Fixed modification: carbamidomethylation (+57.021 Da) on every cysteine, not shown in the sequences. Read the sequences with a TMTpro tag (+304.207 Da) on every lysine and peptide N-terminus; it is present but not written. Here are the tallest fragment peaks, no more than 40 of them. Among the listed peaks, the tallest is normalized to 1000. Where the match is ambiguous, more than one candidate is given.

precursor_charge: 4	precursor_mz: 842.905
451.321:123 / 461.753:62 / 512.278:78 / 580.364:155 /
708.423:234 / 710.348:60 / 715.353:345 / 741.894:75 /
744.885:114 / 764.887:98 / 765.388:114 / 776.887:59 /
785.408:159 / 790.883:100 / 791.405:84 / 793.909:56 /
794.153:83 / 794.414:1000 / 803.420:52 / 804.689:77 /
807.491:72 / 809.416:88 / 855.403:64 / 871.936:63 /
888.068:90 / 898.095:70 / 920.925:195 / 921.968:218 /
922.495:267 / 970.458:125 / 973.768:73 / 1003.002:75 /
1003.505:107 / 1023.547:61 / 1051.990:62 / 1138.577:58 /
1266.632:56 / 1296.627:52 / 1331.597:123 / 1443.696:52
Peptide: CGSTVITDQYVS(ph)GQDNSEHVVQEK (confidence 70%); else CGSTVITDQYVSGQDNS(ph)EHVVQEK (confidence 30%)
These differ only in where the modification sits.
Source protein: DNA/RNA-binding protein ALBA1 (ALBA1, Q8IAX8)
Measured neutral mass: 3367.591 Da
Ion assignments (top candidate): 451.32 y1, 580.36 y2, 708.42 y3, 807.49 y4, 744.89 y10²⁺, 920.93 y13²⁺, 970.46 y14²⁺, 1051.99 y15²⁺, 710.35 b4, 809.42 b5, 922.50 b6, 1023.55 b7, 1138.58 b8, 1266.63 b9, 871.94 y13-H3PO4²⁺, 1003.00 y15-H3PO4²⁺, 791.41 b5-H2O, 1003.51 y15-H3PO4²⁺ iso1

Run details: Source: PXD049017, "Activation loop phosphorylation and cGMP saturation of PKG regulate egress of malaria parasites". Taxon: Plasmodium falciparum 3D7. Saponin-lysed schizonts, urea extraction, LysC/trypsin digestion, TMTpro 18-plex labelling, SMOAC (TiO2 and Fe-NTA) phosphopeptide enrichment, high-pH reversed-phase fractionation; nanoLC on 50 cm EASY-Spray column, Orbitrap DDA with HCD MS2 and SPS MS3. Recorded for this sample: strain: 3D7; material: schizonts; treatment: compound 2 for 2 h then washout for 15 min; extract: phosphopeptides (SMOAC TiO2 and Fe-NTA), high pH reversed-phase fraction; tmt mix: PKG-GFP control, pkg T695A and pkg T695E lines (rapamycin treated), 3 biological x 2 technical replicates; fraction: 4. Enzyme: trypsin. Instrument and fragmentation method: Orbitrap Eclipse, CID.